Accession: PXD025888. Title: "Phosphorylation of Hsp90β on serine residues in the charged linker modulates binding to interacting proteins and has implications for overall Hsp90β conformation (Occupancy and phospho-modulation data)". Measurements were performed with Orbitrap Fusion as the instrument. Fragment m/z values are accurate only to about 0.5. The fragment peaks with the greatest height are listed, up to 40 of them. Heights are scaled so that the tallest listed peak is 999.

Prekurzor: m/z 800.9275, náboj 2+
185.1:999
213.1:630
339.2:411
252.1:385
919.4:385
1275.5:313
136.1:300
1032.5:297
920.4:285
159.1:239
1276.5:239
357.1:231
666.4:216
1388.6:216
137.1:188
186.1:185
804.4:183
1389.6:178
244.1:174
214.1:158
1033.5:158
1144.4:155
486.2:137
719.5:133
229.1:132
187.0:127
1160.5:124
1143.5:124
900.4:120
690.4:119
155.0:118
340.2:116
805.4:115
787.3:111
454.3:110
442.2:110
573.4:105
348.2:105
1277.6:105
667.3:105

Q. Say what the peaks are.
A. 155.0 = y1 | 185.1 = a2 | 213.1 = b2 | 252.1 = y2 | 339.2 = y3 | 486.2 = y4 | 690.4 = y6 | 787.3 = y7-NH3 | 804.4 = y7 | 805.4 = y7 iso1 | 919.4 = y8 | 920.4 = y8 iso1 | 1032.5 = y9 | 1033.5 = y9 iso1 | 1143.5 = y10-NH3 | 1160.5 = y10 | 1275.5 = y11 | 1276.5 = y11 iso1 | 1388.6 = y12 | 1389.6 = y12 iso1

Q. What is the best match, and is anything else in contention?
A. LVIDQIDNGFFSPK[Label:13C(6)15N(2)]
Confidence: 99%

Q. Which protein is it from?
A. Glycogen phosphorylase, liver form (PYGL, P06737), residues 741 to 754.

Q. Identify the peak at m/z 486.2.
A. m/z 486.2, ion y4, the last 4 residues (FSPK), charge 1+.

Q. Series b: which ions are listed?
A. b2.